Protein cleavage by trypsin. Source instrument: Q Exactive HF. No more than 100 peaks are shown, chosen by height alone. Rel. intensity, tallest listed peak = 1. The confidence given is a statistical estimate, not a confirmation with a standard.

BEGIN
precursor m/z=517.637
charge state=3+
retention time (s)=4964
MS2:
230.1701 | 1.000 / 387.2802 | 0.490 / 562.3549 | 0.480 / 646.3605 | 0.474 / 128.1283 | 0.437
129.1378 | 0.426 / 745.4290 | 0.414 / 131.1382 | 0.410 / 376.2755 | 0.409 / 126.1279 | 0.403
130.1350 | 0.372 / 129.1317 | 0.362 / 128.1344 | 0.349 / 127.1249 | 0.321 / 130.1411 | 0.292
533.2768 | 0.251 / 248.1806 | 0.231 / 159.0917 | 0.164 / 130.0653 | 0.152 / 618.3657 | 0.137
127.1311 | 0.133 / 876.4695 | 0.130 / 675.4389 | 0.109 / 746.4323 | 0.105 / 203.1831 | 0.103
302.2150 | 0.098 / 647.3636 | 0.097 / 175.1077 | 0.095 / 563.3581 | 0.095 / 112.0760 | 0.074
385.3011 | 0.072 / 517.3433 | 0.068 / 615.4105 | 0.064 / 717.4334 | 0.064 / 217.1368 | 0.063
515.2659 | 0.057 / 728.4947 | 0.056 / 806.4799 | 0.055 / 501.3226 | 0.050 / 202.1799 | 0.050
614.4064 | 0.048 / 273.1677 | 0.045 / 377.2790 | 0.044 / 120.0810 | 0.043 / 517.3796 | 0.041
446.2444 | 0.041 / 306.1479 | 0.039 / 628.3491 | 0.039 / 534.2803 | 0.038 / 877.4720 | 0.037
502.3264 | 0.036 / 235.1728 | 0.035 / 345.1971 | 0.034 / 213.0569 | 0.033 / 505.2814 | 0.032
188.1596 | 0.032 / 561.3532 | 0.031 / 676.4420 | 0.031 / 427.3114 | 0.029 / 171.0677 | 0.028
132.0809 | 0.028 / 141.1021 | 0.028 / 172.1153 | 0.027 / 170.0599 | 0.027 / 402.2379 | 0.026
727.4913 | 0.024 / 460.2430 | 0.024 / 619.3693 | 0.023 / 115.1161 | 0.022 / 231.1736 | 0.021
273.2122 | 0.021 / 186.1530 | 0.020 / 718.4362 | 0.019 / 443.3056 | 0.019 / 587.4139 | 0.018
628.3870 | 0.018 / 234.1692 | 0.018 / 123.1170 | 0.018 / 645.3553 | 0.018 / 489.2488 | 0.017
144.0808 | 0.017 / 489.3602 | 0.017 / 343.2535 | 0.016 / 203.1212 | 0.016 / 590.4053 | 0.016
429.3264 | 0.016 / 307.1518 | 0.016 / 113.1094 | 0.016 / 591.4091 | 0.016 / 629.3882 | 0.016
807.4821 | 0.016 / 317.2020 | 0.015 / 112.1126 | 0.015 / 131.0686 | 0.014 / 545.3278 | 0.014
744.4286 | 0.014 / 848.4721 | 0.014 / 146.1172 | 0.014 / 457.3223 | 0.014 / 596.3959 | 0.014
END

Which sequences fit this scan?
[TMT6plex]-DTSLVMLWK[TMT6plex]
Chance of being right: 0.99

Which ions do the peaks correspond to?
230.17 is cleaved tag | 562.35 is y2 | 646.36 is b4 | 128.13 is reporter | 129.14 is reporter | 745.43 is b5 | 131.14 is reporter | 376.28 is y1 | 126.13 is reporter | 130.14 is reporter | 129.13 is reporter | 128.13 is reporter | 127.12 is reporter | 130.14 is reporter | 533.28 is b3 | 159.09 is imm W | 618.37 is a4 | 127.13 is reporter | 876.47 is b6 | 675.44 is y3 | 746.43 is b5 13C | 647.36 is b4 13C | 563.36 is y2 13C | 717.43 is a5 | 515.27 is b3-H2O | 806.48 is y4 | 273.17 is y2-NH3++ | 377.28 is y1 13C | 446.24 is b2 | 628.35 is b4-H2O | 534.28 is b3 13C | 877.47 is b6 13C | 345.20 is b1 | 505.28 is a3 | 676.44 is y3 13C | 619.37 is a4 13C | 231.17 is cleaved tag 13C | 718.44 is a5 13C | 807.48 is y4 13C | 317.20 is a1 | 545.33 is y2-NH3 | 848.47 is a6

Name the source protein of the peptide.
Myomesin 2 (MYOM2, F7AS17), residues 826 to 834.